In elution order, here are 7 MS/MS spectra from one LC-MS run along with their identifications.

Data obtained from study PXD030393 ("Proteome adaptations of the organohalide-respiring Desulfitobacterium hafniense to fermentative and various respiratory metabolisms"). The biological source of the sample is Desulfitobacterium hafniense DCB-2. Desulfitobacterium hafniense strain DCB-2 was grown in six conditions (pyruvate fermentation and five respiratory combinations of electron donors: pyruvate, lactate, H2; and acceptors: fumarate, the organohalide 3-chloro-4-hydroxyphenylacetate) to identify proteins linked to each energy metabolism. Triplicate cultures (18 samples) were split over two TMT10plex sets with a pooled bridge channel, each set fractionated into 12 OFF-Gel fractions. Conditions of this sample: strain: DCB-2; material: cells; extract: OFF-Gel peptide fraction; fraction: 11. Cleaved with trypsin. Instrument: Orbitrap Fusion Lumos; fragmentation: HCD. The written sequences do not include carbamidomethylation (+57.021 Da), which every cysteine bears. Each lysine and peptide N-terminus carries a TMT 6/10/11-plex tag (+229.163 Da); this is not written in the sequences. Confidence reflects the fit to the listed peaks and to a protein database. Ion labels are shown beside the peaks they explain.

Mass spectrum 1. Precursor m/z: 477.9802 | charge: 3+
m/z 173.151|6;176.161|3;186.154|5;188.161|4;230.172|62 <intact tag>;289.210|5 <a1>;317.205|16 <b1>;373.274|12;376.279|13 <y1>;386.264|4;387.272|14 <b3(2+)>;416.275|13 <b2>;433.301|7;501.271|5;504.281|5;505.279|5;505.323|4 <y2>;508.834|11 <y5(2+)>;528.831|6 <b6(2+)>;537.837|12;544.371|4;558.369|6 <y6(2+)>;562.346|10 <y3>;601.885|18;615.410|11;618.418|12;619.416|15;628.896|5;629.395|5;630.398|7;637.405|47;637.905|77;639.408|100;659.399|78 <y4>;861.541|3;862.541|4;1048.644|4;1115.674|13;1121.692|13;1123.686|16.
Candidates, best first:
- SVKPGEK | high, 99%
PTMs: only the fixed ones; Residues the ladder does not order: none

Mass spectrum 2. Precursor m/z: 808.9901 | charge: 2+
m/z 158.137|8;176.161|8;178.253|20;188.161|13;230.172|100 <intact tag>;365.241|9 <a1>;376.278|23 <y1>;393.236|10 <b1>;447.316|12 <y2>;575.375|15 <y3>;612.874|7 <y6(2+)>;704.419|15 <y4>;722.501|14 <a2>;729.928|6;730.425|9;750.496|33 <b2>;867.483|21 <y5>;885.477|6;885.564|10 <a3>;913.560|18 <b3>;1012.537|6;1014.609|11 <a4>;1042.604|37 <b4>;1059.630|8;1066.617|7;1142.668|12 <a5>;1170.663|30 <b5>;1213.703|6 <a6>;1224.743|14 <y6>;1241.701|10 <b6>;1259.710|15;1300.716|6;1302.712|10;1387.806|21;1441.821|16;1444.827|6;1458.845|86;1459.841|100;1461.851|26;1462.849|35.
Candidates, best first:
- YKYEQAK | high, 99%
PTMs: only the fixed ones; Residues the ladder does not order: none

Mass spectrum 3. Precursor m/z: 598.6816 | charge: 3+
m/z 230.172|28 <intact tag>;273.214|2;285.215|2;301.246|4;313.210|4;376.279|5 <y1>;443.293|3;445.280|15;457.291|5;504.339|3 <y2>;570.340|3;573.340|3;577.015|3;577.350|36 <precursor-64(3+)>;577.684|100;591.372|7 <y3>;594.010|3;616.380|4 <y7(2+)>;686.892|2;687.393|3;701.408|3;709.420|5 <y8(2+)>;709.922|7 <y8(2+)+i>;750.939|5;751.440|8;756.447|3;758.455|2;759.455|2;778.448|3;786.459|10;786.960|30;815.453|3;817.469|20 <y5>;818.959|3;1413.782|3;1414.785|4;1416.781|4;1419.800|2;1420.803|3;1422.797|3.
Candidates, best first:
- M[Oxidation]WGKPESQK | fairly high, 90%
PTMs: oxidation on M1; Residues the ladder does not order: G3-K4, P5-E6

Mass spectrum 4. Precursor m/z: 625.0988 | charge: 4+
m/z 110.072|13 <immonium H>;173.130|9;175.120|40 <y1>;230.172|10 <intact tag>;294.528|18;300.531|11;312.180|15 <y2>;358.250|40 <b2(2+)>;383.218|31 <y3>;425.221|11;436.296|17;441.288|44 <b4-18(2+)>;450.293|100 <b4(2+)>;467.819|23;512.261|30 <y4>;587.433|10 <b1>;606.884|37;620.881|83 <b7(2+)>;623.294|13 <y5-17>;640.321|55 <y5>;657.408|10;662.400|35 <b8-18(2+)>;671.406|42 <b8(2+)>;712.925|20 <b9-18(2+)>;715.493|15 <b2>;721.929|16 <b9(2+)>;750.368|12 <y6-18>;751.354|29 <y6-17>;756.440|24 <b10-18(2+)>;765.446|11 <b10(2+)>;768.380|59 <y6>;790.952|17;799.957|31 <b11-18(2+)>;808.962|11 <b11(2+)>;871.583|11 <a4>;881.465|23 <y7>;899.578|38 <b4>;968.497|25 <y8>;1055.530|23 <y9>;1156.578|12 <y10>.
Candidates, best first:
- KQPSPPFTTSSLQQEAHR | high, 99%
PTMs: only the fixed ones; Residues the ladder does not order: P3-S4, P5-F7

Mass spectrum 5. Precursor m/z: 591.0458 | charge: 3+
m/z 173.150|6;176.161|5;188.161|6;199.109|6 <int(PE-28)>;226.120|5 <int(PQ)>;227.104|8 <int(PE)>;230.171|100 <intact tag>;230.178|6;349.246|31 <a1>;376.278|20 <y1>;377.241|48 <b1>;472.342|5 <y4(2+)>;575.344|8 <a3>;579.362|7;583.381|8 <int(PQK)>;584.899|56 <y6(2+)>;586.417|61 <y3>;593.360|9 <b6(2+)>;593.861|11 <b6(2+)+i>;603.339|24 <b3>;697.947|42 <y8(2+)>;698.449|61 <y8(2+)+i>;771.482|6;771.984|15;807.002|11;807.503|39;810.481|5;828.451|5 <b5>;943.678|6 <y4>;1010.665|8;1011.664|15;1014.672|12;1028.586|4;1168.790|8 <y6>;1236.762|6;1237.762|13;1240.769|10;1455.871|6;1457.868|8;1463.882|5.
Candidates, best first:
- FPEPQKPLK | high, 99%
PTMs: only the fixed ones; Residues the ladder does not order: P2-E3, P4-Q5, P7-L8

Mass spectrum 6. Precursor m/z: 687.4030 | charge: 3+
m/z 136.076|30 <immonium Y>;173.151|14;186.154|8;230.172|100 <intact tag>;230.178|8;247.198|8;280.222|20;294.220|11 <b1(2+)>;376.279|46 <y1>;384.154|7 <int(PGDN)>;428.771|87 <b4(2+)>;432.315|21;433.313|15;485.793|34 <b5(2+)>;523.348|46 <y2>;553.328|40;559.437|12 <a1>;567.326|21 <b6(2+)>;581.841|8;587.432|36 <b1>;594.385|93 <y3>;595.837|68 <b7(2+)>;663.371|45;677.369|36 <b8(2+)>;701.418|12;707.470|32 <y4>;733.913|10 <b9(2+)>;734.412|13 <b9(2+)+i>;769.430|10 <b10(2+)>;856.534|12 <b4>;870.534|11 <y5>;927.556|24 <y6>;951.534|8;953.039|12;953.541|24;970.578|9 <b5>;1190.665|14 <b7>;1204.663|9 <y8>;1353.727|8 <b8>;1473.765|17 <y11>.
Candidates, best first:
- KPGDNYGYIAFK | high, 99%
PTMs: only the fixed ones; Residues the ladder does not order: P2-D4

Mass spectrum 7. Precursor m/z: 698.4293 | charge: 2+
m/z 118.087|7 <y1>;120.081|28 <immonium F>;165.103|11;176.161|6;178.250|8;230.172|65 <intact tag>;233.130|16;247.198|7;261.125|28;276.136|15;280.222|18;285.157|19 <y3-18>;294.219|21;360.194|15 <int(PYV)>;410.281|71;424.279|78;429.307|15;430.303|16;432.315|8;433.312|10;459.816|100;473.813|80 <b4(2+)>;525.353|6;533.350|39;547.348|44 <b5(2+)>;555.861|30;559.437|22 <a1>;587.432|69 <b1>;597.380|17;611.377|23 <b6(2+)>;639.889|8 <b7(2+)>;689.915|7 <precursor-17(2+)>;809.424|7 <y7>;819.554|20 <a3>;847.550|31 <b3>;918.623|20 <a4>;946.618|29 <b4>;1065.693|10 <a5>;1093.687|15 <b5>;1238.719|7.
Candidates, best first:
- KPYVFQGV | high, 99%
PTMs: only the fixed ones; Residues the ladder does not order: P2-Y3